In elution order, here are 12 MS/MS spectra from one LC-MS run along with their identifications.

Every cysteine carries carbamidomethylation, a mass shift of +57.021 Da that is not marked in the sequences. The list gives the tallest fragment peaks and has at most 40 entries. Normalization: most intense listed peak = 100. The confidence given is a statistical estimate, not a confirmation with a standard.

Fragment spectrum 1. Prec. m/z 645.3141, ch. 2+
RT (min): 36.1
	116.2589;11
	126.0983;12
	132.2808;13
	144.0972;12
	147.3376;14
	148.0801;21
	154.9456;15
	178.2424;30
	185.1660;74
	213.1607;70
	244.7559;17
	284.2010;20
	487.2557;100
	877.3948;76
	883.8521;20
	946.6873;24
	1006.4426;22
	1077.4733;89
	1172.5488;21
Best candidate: VLAESTSDPNEK
Estimated confidence: 0.90
Fragment matches:
	116.2589;11 <n/a>
	126.0983;12 <n/a>
	132.2808;13 <n/a>
	144.0972;12 <n/a>
	147.3376;14 <n/a>
	148.0801;21 <n/a>
	154.9456;15 <n/a>
	178.2424;30 <n/a>
	185.1660;74 <a(2)>
	213.1607;70 <b(2)>
	244.7559;17 <n/a>
	284.2010;20 <b(3)>
	487.2557;100 <y(4)>
	877.3948;76 <y(8)>
	883.8521;20 <n/a>
	946.6873;24 <n/a>
	1006.4426;22 <y(9)>
	1077.4733;89 <y(10)>
	1172.5488;21 <y(11)-H2O>

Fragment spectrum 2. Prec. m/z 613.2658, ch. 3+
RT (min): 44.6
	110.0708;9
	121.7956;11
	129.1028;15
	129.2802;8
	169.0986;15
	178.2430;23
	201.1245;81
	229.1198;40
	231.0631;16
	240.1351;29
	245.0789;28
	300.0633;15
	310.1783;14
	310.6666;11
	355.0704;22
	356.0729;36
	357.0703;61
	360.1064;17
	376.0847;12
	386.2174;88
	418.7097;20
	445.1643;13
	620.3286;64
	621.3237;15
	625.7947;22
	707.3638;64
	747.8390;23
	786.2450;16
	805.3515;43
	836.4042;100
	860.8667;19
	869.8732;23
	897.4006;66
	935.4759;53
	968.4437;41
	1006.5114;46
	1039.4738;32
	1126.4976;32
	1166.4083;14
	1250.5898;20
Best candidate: VEDDEDEAVESPHPNR
Estimated confidence: 0.99
Fragment matches:
	110.0708;9 <imm. H>
	121.7956;11 <n/a>
	129.1028;15 <n/a>
	129.2802;8 <n/a>
	169.0986;15 <n/a>
	178.2430;23 <n/a>
	201.1245;81 <a(2)>
	229.1198;40 <b(2)>
	231.0631;16 <int. DD>
	240.1351;29 <n/a>
	245.0789;28 <int. ED>
	300.0633;15 <n/a>
	310.1783;14 <n/a>
	310.6666;11 <y(5)^2>
	355.0704;22 <n/a>
	356.0729;36 <n/a>
	357.0703;61 <n/a>
	360.1064;17 <int. EDD>
	376.0847;12 <n/a>
	386.2174;88 <y(3)>
	418.7097;20 <y(7)^2>
	445.1643;13 <n/a>
	620.3286;64 <y(5)>
	621.3237;15 <n/a>
	625.7947;22 <y(11)^2>
	707.3638;64 <y(6)>
	747.8390;23 <y(13)^2>
	786.2450;16 <n/a>
	805.3515;43 <y(14)^2>
	836.4042;100 <y(7)>
	860.8667;19 <y(15)-H2O^2>
	869.8732;23 <y(15)^2>
	897.4006;66 <n/a>
	935.4759;53 <y(8)>
	968.4437;41 <n/a>
	1006.5114;46 <y(9)>
	1039.4738;32 <n/a>
	1126.4976;32 <n/a>
	1166.4083;14 <n/a>
	1250.5898;20 <y(11)>

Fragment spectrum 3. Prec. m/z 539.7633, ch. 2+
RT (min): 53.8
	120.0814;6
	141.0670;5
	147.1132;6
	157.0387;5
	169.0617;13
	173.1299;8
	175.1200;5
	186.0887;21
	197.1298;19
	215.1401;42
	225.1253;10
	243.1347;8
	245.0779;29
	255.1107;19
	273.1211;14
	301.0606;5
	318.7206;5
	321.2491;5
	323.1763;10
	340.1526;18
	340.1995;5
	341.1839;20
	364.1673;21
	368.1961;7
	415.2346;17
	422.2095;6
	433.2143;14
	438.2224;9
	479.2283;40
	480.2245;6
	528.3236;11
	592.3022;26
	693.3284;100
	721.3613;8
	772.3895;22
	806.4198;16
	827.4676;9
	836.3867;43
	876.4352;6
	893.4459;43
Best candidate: ANSITLDGCK
Estimated confidence: 0.99
Fragment matches:
	120.0814;6 <n/a>
	141.0670;5 <n/a>
	147.1132;6 <y(1)>
	157.0387;5 <n/a>
	169.0617;13 <b(2)-NH3>
	173.1299;8 <n/a>
	175.1200;5 <n/a>
	186.0887;21 <b(2)>
	197.1298;19 <int. IT-H2O>
	215.1401;42 <int. IT>
	225.1253;10 <n/a>
	243.1347;8 <n/a>
	245.0779;29 <n/a>
	255.1107;19 <b(3)-H2O>
	273.1211;14 <b(3)>
	301.0606;5 <n/a>
	318.7206;5 <n/a>
	321.2491;5 <n/a>
	323.1763;10 <n/a>
	340.1526;18 <n/a>
	340.1995;5 <n/a>
	341.1839;20 <n/a>
	364.1673;21 <y(3)>
	368.1961;7 <b(4)-H2O>
	415.2346;17 <n/a>
	422.2095;6 <n/a>
	433.2143;14 <n/a>
	438.2224;9 <y(8)-H2O^2>
	479.2283;40 <n/a>
	480.2245;6 <n/a>
	528.3236;11 <n/a>
	592.3022;26 <n/a>
	693.3284;100 <y(6)>
	721.3613;8 <n/a>
	772.3895;22 <b(8)>
	806.4198;16 <y(7)>
	827.4676;9 <n/a>
	836.3867;43 <n/a>
	876.4352;6 <n/a>
	893.4459;43 <y(8)>

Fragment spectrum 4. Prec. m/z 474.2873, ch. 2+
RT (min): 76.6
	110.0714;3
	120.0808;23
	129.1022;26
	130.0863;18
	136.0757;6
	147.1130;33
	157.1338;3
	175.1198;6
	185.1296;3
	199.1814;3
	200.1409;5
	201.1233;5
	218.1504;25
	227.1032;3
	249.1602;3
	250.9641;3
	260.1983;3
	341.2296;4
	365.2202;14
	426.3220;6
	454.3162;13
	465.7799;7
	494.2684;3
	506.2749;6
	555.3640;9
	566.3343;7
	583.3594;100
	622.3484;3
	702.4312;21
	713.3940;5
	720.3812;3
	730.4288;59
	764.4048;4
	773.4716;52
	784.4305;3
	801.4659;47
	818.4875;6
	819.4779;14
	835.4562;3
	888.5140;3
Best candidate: RIAIEFAK
Estimated confidence: 0.99
Fragment matches:
	110.0714;3 <n/a>
	120.0808;23 <imm. F>
	129.1022;26 <y(1)-H2O>
	130.0863;18 <y(1)-NH3>
	136.0757;6 <n/a>
	147.1130;33 <y(1)>
	157.1338;3 <int. IA-CO>
	175.1198;6 <n/a>
	185.1296;3 <int. IA>
	199.1814;3 <n/a>
	200.1409;5 <y(2)-H2O>
	201.1233;5 <y(2)-NH3>
	218.1504;25 <y(2)>
	227.1032;3 <n/a>
	249.1602;3 <n/a>
	250.9641;3 <n/a>
	260.1983;3 <n/a>
	341.2296;4 <b(3)>
	365.2202;14 <y(3)>
	426.3220;6 <a(4)>
	454.3162;13 <b(4)>
	465.7799;7 <precursor-NH3^2>
	494.2684;3 <y(4)>
	506.2749;6 <n/a>
	555.3640;9 <a(5)>
	566.3343;7 <b(5)-NH3>
	583.3594;100 <b(5)>
	622.3484;3 <n/a>
	702.4312;21 <a(6)>
	713.3940;5 <n/a>
	720.3812;3 <n/a>
	730.4288;59 <b(6)>
	764.4048;4 <n/a>
	773.4716;52 <a(7)>
	784.4305;3 <n/a>
	801.4659;47 <b(7)>
	818.4875;6 <n/a>
	819.4779;14 <n/a>
	835.4562;3 <n/a>
	888.5140;3 <n/a>

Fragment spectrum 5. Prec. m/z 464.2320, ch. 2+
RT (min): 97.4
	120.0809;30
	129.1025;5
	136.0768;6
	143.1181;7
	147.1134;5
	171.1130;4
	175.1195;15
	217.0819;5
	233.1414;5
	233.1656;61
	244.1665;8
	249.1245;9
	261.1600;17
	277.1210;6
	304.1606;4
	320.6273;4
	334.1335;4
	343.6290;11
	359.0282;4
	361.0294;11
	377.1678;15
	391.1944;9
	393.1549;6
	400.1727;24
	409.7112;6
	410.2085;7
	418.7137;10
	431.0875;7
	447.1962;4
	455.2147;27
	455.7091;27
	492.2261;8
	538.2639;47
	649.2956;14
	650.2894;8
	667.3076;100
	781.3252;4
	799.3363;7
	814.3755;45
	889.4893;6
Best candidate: LFEFSER
Estimated confidence: 0.99
Fragment matches:
	120.0809;30 <imm. F>
	129.1025;5 <n/a>
	136.0768;6 <n/a>
	143.1181;7 <n/a>
	147.1134;5 <n/a>
	171.1130;4 <n/a>
	175.1195;15 <y(1)>
	217.0819;5 <int. SE>
	233.1414;5 <n/a>
	233.1656;61 <a(2)>
	244.1665;8 <n/a>
	249.1245;9 <int. FE-CO>
	261.1600;17 <b(2)>
	277.1210;6 <int. FE>
	304.1606;4 <y(2)>
	320.6273;4 <n/a>
	334.1335;4 <n/a>
	343.6290;11 <n/a>
	359.0282;4 <n/a>
	361.0294;11 <n/a>
	377.1678;15 <n/a>
	391.1944;9 <y(3)>
	393.1549;6 <n/a>
	400.1727;24 <n/a>
	409.7112;6 <n/a>
	410.2085;7 <n/a>
	418.7137;10 <n/a>
	431.0875;7 <n/a>
	447.1962;4 <n/a>
	455.2147;27 <n/a>
	455.7091;27 <n/a>
	492.2261;8 <n/a>
	538.2639;47 <y(4)>
	649.2956;14 <y(5)-H2O>
	650.2894;8 <n/a>
	667.3076;100 <y(5)>
	781.3252;4 <n/a>
	799.3363;7 <n/a>
	814.3755;45 <y(6)>
	889.4893;6 <n/a>

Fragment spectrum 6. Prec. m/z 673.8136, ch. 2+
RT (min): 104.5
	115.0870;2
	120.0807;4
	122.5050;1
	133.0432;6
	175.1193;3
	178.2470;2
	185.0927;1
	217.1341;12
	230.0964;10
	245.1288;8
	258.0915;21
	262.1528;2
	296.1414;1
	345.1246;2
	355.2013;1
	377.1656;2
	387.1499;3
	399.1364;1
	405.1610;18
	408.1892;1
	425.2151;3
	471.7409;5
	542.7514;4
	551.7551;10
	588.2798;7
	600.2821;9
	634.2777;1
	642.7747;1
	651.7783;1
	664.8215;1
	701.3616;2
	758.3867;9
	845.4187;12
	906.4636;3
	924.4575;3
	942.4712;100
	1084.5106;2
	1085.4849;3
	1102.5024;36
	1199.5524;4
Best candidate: FPCPSGLYYSR
Estimated confidence: 0.99
Fragment matches:
	115.0870;2 <n/a>
	120.0807;4 <imm. F>
	122.5050;1 <n/a>
	133.0432;6 <imm. C(cam)>
	175.1193;3 <y(1)>
	178.2470;2 <n/a>
	185.0927;1 <int. PS>
	217.1341;12 <a(2)>
	230.0964;10 <int. PC-CO>
	245.1288;8 <b(2)>
	258.0915;21 <int. PC>
	262.1528;2 <y(2)>
	296.1414;1 <n/a>
	345.1246;2 <int. CPS>
	355.2013;1 <int. PSGL>
	377.1656;2 <a(3)>
	387.1499;3 <b(3)-H2O>
	399.1364;1 <n/a>
	405.1610;18 <b(3)>
	408.1892;1 <y(3)-NH3>
	425.2151;3 <y(3)>
	471.7409;5 <y(8)^2>
	542.7514;4 <y(9)-H2O^2>
	551.7551;10 <y(9)^2>
	588.2798;7 <y(4)>
	600.2821;9 <y(10)^2>
	634.2777;1 <n/a>
	642.7747;1 <n/a>
	651.7783;1 <n/a>
	664.8215;1 <n/a>
	701.3616;2 <y(5)>
	758.3867;9 <y(6)>
	845.4187;12 <y(7)>
	906.4636;3 <n/a>
	924.4575;3 <y(8)-H2O>
	942.4712;100 <y(8)>
	1084.5106;2 <n/a>
	1085.4849;3 <b(9)>
	1102.5024;36 <y(9)>
	1199.5524;4 <y(10)>

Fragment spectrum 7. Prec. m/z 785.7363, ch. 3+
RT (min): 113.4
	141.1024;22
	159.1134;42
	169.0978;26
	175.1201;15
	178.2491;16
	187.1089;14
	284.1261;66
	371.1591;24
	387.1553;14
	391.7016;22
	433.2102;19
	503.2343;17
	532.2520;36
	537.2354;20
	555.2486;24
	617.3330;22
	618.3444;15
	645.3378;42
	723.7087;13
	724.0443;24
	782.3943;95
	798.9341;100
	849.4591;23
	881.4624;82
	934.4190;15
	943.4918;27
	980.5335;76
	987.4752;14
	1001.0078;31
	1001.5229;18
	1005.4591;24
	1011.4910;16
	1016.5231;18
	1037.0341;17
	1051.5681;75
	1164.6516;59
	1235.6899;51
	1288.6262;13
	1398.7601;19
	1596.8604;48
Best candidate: SVPADSTTPTYALAVVHINNER
Estimated confidence: 0.99
Fragment matches:
	141.1024;22 <n/a>
	159.1134;42 <a(2)>
	169.0978;26 <b(2)-H2O>
	175.1201;15 <y(1)>
	178.2491;16 <n/a>
	187.1089;14 <b(2)>
	284.1261;66 <int. PAD>
	371.1591;24 <int. PADS>
	387.1553;14 <n/a>
	391.7016;22 <y(6)^2>
	433.2102;19 <int. PTYA>
	503.2343;17 <n/a>
	532.2520;36 <y(4)>
	537.2354;20 <n/a>
	555.2486;24 <n/a>
	617.3330;22 <int. PTYALA>
	618.3444;15 <y(11)^2>
	645.3378;42 <y(5)>
	723.7087;13 <y(20)^3>
	724.0443;24 <y(20)^3 isotope>
	782.3943;95 <y(6)>
	798.9341;100 <y(14)^2>
	849.4591;23 <y(15)^2>
	881.4624;82 <y(7)>
	934.4190;15 <n/a>
	943.4918;27 <y(17)^2>
	980.5335;76 <y(8)>
	987.4752;14 <n/a>
	1001.0078;31 <y(18)^2>
	1001.5229;18 <n/a>
	1005.4591;24 <n/a>
	1011.4910;16 <n/a>
	1016.5231;18 <n/a>
	1037.0341;17 <n/a>
	1051.5681;75 <y(9)>
	1164.6516;59 <y(10)>
	1235.6899;51 <y(11)>
	1288.6262;13 <n/a>
	1398.7601;19 <y(12)>
	1596.8604;48 <y(14)>

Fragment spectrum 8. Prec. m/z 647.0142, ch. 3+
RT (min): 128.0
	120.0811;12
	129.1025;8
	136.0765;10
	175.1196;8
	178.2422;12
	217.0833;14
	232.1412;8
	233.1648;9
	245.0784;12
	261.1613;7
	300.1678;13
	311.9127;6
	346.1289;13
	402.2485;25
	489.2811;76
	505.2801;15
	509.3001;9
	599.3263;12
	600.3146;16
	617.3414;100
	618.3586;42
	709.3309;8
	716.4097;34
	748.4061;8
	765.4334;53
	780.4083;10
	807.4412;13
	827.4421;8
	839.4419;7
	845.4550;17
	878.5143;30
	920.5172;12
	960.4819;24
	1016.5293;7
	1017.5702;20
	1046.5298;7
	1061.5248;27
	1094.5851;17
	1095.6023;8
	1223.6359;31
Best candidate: KYNVLFITDEVQSGLGR
Estimated confidence: 0.99
Fragment matches:
	120.0811;12 <imm. F>
	129.1025;8 <n/a>
	136.0765;10 <imm. Y>
	175.1196;8 <y(1)>
	178.2422;12 <n/a>
	217.0833;14 <int. TD>
	232.1412;8 <y(2)>
	233.1648;9 <int. LF-CO>
	245.0784;12 <int. DE>
	261.1613;7 <int. LF>
	300.1678;13 <y(6)-H2O^2>
	311.9127;6 <n/a>
	346.1289;13 <int. TDE>
	402.2485;25 <y(4)>
	489.2811;76 <y(5)>
	505.2801;15 <b(4)>
	509.3001;9 <n/a>
	599.3263;12 <y(6)-H2O>
	600.3146;16 <y(6)-NH3>
	617.3414;100 <y(6)>
	618.3586;42 <b(5)>
	709.3309;8 <n/a>
	716.4097;34 <y(7)>
	748.4061;8 <b(6)-NH3>
	765.4334;53 <b(6)>
	780.4083;10 <n/a>
	807.4412;13 <n/a>
	827.4421;8 <y(8)-H2O>
	839.4419;7 <n/a>
	845.4550;17 <y(8)>
	878.5143;30 <b(7)>
	920.5172;12 <n/a>
	960.4819;24 <y(9)>
	1016.5293;7 <n/a>
	1017.5702;20 <n/a>
	1046.5298;7 <n/a>
	1061.5248;27 <y(10)>
	1094.5851;17 <b(9)>
	1095.6023;8 <n/a>
	1223.6359;31 <b(10)>

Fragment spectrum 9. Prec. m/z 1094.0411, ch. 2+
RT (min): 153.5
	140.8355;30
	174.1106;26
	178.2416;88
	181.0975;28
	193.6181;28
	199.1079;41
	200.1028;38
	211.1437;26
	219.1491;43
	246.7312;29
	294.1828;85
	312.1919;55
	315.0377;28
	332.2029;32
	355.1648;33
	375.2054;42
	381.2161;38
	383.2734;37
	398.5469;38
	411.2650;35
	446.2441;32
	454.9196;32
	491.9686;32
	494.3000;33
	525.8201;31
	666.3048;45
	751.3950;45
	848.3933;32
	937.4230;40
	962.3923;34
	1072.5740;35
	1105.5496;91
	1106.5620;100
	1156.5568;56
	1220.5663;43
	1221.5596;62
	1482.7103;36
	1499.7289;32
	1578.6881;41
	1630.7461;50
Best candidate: FVQALFDFNPQESGELAFK
Estimated confidence: 0.90
Fragment matches:
	140.8355;30 <n/a>
	174.1106;26 <n/a>
	178.2416;88 <n/a>
	181.0975;28 <n/a>
	193.6181;28 <n/a>
	199.1079;41 <n/a>
	200.1028;38 <n/a>
	211.1437;26 <n/a>
	219.1491;43 <a(2)>
	246.7312;29 <n/a>
	294.1828;85 <y(2)>
	312.1919;55 <n/a>
	315.0377;28 <n/a>
	332.2029;32 <n/a>
	355.1648;33 <n/a>
	375.2054;42 <b(3)>
	381.2161;38 <n/a>
	383.2734;37 <n/a>
	398.5469;38 <n/a>
	411.2650;35 <n/a>
	446.2441;32 <b(4)>
	454.9196;32 <n/a>
	491.9686;32 <n/a>
	494.3000;33 <n/a>
	525.8201;31 <n/a>
	666.3048;45 <n/a>
	751.3950;45 <y(7)>
	848.3933;32 <n/a>
	937.4230;40 <n/a>
	962.3923;34 <n/a>
	1072.5740;35 <n/a>
	1105.5496;91 <y(10)>
	1106.5620;100 <y(10) isotope>
	1156.5568;56 <n/a>
	1220.5663;43 <n/a>
	1221.5596;62 <n/a>
	1482.7103;36 <n/a>
	1499.7289;32 <n/a>
	1578.6881;41 <n/a>
	1630.7461;50 <n/a>

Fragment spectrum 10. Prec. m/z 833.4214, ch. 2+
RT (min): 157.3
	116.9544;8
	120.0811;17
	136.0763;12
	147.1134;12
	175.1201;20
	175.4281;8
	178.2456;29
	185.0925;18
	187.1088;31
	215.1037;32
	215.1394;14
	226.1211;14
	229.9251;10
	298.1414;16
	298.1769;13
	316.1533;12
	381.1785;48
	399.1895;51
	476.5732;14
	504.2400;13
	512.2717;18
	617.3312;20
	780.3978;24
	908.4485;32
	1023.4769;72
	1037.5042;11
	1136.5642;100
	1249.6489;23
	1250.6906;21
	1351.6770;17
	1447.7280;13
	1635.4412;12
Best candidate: DVTTIIDQYIEAER
Estimated confidence: 0.99
Fragment matches:
	116.9544;8 <n/a>
	120.0811;17 <n/a>
	136.0763;12 <imm. Y>
	147.1134;12 <n/a>
	175.1201;20 <y(1)>
	175.4281;8 <n/a>
	178.2456;29 <n/a>
	185.0925;18 <n/a>
	187.1088;31 <a(2)>
	215.1037;32 <b(2)>
	215.1394;14 <int. TI>
	226.1211;14 <n/a>
	229.9251;10 <n/a>
	298.1414;16 <b(3)-H2O>
	298.1769;13 <n/a>
	316.1533;12 <b(3)>
	381.1785;48 <n/a>
	399.1895;51 <b(4)-H2O>
	476.5732;14 <n/a>
	504.2400;13 <y(4)>
	512.2717;18 <b(5)-H2O>
	617.3312;20 <y(5)>
	780.3978;24 <y(6)>
	908.4485;32 <y(7)>
	1023.4769;72 <y(8)>
	1037.5042;11 <n/a>
	1136.5642;100 <y(9)>
	1249.6489;23 <y(10)>
	1250.6906;21 <n/a>
	1351.6770;17 <n/a>
	1447.7280;13 <n/a>
	1635.4412;12 <n/a>

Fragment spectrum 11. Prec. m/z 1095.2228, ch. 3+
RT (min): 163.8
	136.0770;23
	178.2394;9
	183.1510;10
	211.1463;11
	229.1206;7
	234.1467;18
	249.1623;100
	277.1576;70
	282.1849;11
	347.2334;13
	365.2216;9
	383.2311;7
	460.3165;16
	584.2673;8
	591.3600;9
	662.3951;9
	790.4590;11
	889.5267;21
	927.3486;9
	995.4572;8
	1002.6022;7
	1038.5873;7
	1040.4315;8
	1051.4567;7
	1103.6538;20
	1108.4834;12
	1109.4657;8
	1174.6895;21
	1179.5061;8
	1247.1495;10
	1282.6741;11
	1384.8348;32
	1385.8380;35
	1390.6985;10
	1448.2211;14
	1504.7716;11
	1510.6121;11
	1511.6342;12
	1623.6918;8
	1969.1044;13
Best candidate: LYIDTDAGSDQHPGTEAQPLATLVQAMLISK
Estimated confidence: 0.90
Fragment matches:
	136.0770;23 <imm. Y>
	178.2394;9 <n/a>
	183.1510;10 <int. PL-CO>
	211.1463;11 <int. PL>
	229.1206;7 <int. ID>
	234.1467;18 <y(2)>
	249.1623;100 <a(2)>
	277.1576;70 <b(2)>
	282.1849;11 <int. PLA>
	347.2334;13 <y(3)>
	365.2216;9 <n/a>
	383.2311;7 <int. PLAT>
	460.3165;16 <y(4)>
	584.2673;8 <n/a>
	591.3600;9 <y(5)>
	662.3951;9 <y(6)>
	790.4590;11 <y(7)>
	889.5267;21 <y(8)>
	927.3486;9 <n/a>
	995.4572;8 <n/a>
	1002.6022;7 <y(9)>
	1038.5873;7 <n/a>
	1040.4315;8 <n/a>
	1051.4567;7 <b(10)>
	1103.6538;20 <y(10)>
	1108.4834;12 <n/a>
	1109.4657;8 <n/a>
	1174.6895;21 <y(11)>
	1179.5061;8 <b(11)>
	1247.1495;10 <n/a>
	1282.6741;11 <n/a>
	1384.8348;32 <y(13)>
	1385.8380;35 <y(13) isotope>
	1390.6985;10 <n/a>
	1448.2211;14 <n/a>
	1504.7716;11 <n/a>
	1510.6121;11 <n/a>
	1511.6342;12 <n/a>
	1623.6918;8 <n/a>
	1969.1044;13 <n/a>

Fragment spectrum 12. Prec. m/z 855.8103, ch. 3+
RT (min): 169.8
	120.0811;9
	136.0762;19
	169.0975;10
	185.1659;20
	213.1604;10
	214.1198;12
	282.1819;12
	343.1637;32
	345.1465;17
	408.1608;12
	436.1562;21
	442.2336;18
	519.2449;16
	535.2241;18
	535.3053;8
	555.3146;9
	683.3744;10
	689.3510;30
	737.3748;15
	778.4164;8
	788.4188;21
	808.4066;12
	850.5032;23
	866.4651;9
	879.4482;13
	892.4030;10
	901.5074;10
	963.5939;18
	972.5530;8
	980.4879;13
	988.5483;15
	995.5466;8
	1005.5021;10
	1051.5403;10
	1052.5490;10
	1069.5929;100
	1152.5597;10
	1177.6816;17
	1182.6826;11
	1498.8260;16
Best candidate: VNEVIGAAQLSTSLLPAIVGLAEDGK
Estimated confidence: 0.99
Fragment matches:
	120.0811;9 <n/a>
	136.0762;19 <n/a>
	169.0975;10 <int. PA>
	185.1659;20 <int. VI-CO>
	213.1604;10 <int. VI>
	214.1198;12 <b(2)>
	282.1819;12 <int. LPA>
	343.1637;32 <b(3)>
	345.1465;17 <n/a>
	408.1608;12 <n/a>
	436.1562;21 <n/a>
	442.2336;18 <b(4)>
	519.2449;16 <y(5)>
	535.2241;18 <n/a>
	535.3053;8 <y(11)^2>
	555.3146;9 <b(5)>
	683.3744;10 <b(7)>
	689.3510;30 <y(7)>
	737.3748;15 <n/a>
	778.4164;8 <n/a>
	788.4188;21 <y(8)>
	808.4066;12 <n/a>
	850.5032;23 <n/a>
	866.4651;9 <n/a>
	879.4482;13 <n/a>
	892.4030;10 <n/a>
	901.5074;10 <y(9)>
	963.5939;18 <n/a>
	972.5530;8 <y(10)>
	980.4879;13 <n/a>
	988.5483;15 <n/a>
	995.5466;8 <b(10)>
	1005.5021;10 <n/a>
	1051.5403;10 <n/a>
	1052.5490;10 <n/a>
	1069.5929;100 <y(11)>
	1152.5597;10 <n/a>
	1177.6816;17 <n/a>
	1182.6826;11 <y(12)>
	1498.8260;16 <n/a>

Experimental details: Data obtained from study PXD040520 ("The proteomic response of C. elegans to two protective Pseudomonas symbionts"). The sample material stems from Caenorhabditis elegans. The study asks how two protective Pseudomonas isolates from the natural C. elegans microbiota change the host proteome. Wild-type worms were raised on peptone-free medium plates with lawns of P. lurida MYb11, P. fluorescens MYb115 or the control E. coli OP50, and were harvested as young adults, with four biological replicates per diet. Conditions of this sample: material: whole body; genotype: wild type; treatment: Pseudomonas lurida MYb11; time: 12 h post L4 (young adult); medium: peptone-free medium plates. The peptides result from digestion with trypsin. The measurements used Orbitrap Fusion Lumos as the mass spectrometer and HCD for fragmentation.